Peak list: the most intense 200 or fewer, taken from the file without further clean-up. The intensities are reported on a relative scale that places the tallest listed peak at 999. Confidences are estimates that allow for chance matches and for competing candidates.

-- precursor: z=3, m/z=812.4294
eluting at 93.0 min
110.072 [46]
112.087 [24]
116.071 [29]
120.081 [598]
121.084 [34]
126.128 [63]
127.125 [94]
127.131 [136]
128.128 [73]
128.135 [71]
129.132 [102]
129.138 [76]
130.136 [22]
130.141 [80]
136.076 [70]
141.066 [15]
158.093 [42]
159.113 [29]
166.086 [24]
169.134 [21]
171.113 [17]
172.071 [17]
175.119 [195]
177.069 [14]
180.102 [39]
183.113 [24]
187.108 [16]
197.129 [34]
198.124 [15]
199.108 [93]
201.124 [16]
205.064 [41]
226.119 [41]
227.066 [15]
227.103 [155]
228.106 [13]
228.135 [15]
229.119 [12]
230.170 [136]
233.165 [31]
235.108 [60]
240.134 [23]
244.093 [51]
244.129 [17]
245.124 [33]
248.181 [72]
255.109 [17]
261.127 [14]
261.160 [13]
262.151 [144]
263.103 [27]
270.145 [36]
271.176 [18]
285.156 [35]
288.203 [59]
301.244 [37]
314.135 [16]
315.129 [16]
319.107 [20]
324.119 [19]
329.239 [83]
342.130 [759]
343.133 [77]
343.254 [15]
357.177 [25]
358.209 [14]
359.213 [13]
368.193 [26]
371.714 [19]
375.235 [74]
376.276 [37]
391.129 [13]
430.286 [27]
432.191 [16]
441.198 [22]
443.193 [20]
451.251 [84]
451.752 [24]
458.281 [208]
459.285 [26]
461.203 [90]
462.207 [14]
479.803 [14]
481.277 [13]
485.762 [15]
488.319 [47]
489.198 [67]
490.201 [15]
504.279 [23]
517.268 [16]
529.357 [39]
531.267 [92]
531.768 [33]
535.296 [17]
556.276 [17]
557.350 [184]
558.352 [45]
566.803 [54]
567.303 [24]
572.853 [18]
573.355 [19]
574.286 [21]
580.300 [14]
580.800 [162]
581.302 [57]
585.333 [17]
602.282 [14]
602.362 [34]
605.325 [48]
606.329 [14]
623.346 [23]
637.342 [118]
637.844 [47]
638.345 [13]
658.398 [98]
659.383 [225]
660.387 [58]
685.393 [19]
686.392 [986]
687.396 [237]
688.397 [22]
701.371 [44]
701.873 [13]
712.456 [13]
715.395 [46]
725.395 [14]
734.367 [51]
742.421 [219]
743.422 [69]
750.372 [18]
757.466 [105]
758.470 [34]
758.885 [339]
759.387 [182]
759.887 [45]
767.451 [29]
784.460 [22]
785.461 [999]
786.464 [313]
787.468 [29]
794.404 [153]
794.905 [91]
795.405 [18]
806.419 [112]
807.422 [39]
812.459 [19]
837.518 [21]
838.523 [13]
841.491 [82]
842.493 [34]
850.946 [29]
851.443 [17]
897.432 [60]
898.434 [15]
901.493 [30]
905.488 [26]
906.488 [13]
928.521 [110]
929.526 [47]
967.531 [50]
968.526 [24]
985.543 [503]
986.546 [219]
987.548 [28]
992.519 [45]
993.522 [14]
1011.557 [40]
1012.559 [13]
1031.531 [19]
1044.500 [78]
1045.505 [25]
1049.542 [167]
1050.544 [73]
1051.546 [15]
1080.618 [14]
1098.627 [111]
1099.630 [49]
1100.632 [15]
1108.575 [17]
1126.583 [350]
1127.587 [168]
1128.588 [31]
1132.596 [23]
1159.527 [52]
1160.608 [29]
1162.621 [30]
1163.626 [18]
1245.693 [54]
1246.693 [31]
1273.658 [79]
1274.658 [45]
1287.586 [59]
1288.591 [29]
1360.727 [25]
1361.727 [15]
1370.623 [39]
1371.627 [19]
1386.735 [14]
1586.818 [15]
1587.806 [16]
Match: [+229.1629]-VEVEVPEDFLGSVM[+15.9949]GNLISR (99%)
Modifications: a TMT 6/10/11-plex tag on the N-terminus and oxidation on M14
Molecular formula: C104[13C]4H176N25[15N]O35S
Monoisotopic mass: 2434.2617 Da
Mass error: +1.9 ppm
Share of listed intensity explained: 72%
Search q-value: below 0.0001
From protein: Elongation factor G (fusA, Q31PV4)
Residues: 607-626
Precursor neutral mass: 2434.266 Da
Order not shown by the fragments: P6-E7
Labelled peaks: 175.119 -> y1, 262.151 -> y2, 375.235 -> y3, 488.319 -> y4, 602.362 -> y5, 659.383 -> y6, 806.419 -> y7, 905.488 -> y8, 992.519 -> y9, 1049.542 -> y10, 1162.621 -> y11, 329.239 -> b1, 458.281 -> b2, 557.350 -> b3, 686.392 -> b4, 785.461 -> b5, 1011.557 -> b7, 1126.583 -> b8, 1273.658 -> b9, 1386.735 -> b10, 158.093 -> y1-NH3, 245.124 -> y2-NH3, 358.209 -> y3-NH3, 585.333 -> y5-NH3, 742.421 -> y7-CH4SO, 841.491 -> y8-CH4SO, 928.521 -> y9-CH4SO, 985.543 -> y10-CH4SO, 1031.531 -> y10-H2O, 1098.627 -> y11-CH4SO, 1245.693 -> y12-CH4SO, 1360.727 -> y13-CH4SO, 1586.818 -> y15-CH4SO, 767.451 -> b5-H2O, 1108.575 -> b8-H2O, 301.244 -> a1, 430.286 -> a2, 529.357 -> a3, 658.398 -> a4, 757.466 -> a5, 159.113 -> internal SV-CO, 169.134 -> internal VP-CO, 171.113 -> internal LG, 172.071 -> internal GN, 177.069 -> internal M[+15.9949]G-CO, 183.113 -> internal IS-H2O, 187.108 -> internal SV, 197.129 -> internal VP, 199.108 -> internal PE-CO, 201.124 -> internal IS, 205.064 -> internal M[+15.9949]G, 226.119 -> internal GSV-H2O, 227.103 -> internal PE, 228.135 -> internal NL, 229.119 -> internal EV, 233.165 -> internal FL-CO, 235.108 -> internal DF-CO, 244.129 -> internal GSV, 261.160 -> internal FL, 263.103 -> internal DF, 285.156 -> internal GNL, 319.107 -> internal M[+15.9949]GN, 324.119 -> internal PED-H2O, 342.130 -> internal PED, 432.191 -> internal M[+15.9949]GNL, 441.198 -> internal VPED, 489.198 -> internal PEDF, 602.282 -> internal PEDFL, 112.087 -> imm(R-NH3), 120.081 -> imm(F), 230.170 -> cleaved tag, 126.128 -> reporter, 127.125 -> reporter, 127.131 -> reporter, 128.128 -> reporter, 128.135 -> reporter, 129.132 -> reporter, 129.138 -> reporter, 130.136 -> reporter, 130.141 -> reporter, 121.084 -> imm(F) iso1, 228.106 -> internal PE iso1, 343.133 -> internal PED iso1, 459.285 -> b2 iso1, 490.201 -> internal PEDF iso1, 558.352 -> b3 iso1, 660.387 -> y6 iso1, 687.396 -> b4 iso1, 688.397 -> b4 iso2, 743.422 -> y7-CH4SO iso1, 758.470 -> a5 iso1, 807.422 -> y7 iso1, 842.493 -> y8-CH4SO iso1, 906.488 -> y8 iso1, 929.526 -> y9-CH4SO iso1, 986.546 -> y10-CH4SO iso1, 987.548 -> y10-CH4SO iso2, 993.522 -> y9 iso1, 1012.559 -> b7 iso1, 1050.544 -> y10 iso1, 1051.546 -> y10 iso2, 1099.630 -> y11-CH4SO iso1, 1100.632 -> y11-CH4SO iso2, 1127.587 -> b8 iso1, 1128.588 -> b8 iso2, 1163.626 -> y11 iso1, 1246.693 -> y12-CH4SO iso1, 1274.658 -> b9 iso1, 1361.727 -> y13-CH4SO iso1
Another precursor seems to contribute: [+229.1629]-SRIEADC[+57.0215]VIQDALLM[+15.9949]GADFYETSELR, charge 4, m/z 812.65; its peaks: 288.203 -> y2, 504.279 -> y4, 605.325 -> y5, 734.367 -> y6, 786.464 -> b5, 897.432 -> y7, 901.493 -> b6, 1044.500 -> y8, 1159.527 -> y9, 1287.586 -> y11, 1587.806 -> b12

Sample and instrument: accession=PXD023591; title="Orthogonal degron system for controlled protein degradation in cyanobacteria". Derived from Synechococcus elongatus PCC 7942 = FACHB-805. Sample details: strain: PCC 7942; method: TMT labelling, nanoLC-MS/MS Q Exactive HF-X, HCD DDA; mixed conditions: uninduced, 2 h induced, 4 h induced degron system (3 replicates each). The sample was digested using trypsin.